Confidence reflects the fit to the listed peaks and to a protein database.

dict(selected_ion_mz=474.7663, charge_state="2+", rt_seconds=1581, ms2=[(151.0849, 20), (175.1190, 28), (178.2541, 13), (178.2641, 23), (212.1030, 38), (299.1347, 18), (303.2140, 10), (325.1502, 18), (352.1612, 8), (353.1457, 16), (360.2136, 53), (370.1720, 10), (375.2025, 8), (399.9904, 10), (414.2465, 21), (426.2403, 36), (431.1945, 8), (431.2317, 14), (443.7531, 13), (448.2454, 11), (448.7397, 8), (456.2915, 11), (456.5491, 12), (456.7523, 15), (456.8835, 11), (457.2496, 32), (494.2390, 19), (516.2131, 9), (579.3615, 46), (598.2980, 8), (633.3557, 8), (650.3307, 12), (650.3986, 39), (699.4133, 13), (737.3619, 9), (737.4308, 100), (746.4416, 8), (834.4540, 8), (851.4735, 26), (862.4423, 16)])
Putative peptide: PNSAIYKR (secure)
Elemental formula: C42H69N13O12
Theoretical neutral mass: 947.5189 Da
Share of listed intensity explained: 55%
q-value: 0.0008
Precursor neutral mass: 947.518 Da
Explained peaks:
  175.1190 y1
  303.2140 y2
  579.3615 y4
  650.3986 y5
  737.4308 y6
  851.4735 y7
  426.2403 y7^2
  212.1030 b2
  299.1347 b3
  370.1720 b4
  360.2136 y6-18^2
  834.4540 y7-17
  352.1612 b4-18
  353.1457 b4-17

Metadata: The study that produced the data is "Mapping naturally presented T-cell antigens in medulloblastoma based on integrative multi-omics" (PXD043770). The sample is from Homo sapiens. The sample: material: brain tumor tissue; clinical group: medulloblastoma; extract: HLA class I immunoprecipitation (W6/32). The peptides went into the measurement without being digested by a protease. Setup: Orbitrap Fusion Lumos, CID.